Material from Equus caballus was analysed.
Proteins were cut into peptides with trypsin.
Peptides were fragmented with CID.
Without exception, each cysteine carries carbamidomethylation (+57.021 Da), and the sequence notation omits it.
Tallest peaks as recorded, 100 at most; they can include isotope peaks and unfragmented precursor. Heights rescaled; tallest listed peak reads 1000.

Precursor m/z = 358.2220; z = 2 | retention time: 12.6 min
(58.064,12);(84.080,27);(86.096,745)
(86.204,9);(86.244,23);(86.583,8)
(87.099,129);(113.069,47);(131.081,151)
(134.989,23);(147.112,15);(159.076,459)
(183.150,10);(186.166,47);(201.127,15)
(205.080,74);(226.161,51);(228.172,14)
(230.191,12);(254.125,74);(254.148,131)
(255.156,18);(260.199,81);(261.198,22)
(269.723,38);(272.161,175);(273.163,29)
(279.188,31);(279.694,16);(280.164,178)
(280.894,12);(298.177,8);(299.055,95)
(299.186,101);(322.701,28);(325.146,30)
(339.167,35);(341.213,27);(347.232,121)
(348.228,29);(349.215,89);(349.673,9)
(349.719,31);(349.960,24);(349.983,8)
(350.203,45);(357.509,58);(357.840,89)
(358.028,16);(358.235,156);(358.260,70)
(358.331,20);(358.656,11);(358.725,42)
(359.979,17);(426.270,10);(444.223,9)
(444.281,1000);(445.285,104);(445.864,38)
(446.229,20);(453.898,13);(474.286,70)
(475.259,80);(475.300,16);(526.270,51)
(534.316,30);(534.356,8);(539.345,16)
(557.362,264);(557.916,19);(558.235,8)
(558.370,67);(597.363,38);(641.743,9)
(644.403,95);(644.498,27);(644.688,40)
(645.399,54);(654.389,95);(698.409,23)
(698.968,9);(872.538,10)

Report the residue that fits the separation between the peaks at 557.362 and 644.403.
The spacing of 87.041 matches serine (S), whose residue mass is 87.032.

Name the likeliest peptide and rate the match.
ASIPSIK
Assignment confidence: 0.98
Next best: nothing close

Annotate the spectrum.
147.11 y1, 260.20 y2, 347.23 y3, 444.28 y4, 557.36 y5, 279.19 y5^2, 644.40 y6, 322.70 y6^2, 159.08 b2, 272.16 b3, 426.27 y4-H2O, 539.35 y5-H2O, 254.15 b3-H2O, 131.08 a2, 349.22 prec-H2O^2, 280.16 internal SIP-H2O, 298.18 internal SIP, 84.08 immonium K-NH3, 86.10 immonium L/I, 273.16 b3 isotope, 349.72 prec-H2O^2 isotope, 445.29 y4 isotope, 558.37 y5 isotope

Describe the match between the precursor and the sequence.
We calculate m/z 358.2211, so the error is +2.6 ppm.